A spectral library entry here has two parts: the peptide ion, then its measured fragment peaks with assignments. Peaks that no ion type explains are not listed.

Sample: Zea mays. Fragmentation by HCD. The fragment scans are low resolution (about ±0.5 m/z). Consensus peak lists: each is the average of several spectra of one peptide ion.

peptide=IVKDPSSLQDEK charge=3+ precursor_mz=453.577
229.08 16 b4^2
355.10 20 b7-H2O^2
373.11 29 y3-H2O
519.19 69 y4
632.30 43 y5
719.31 60 y6
806.37 22 y7
903.38 100 y8
904.38 49 y8 M+1
1018.40 43 y9
P(correct): 99%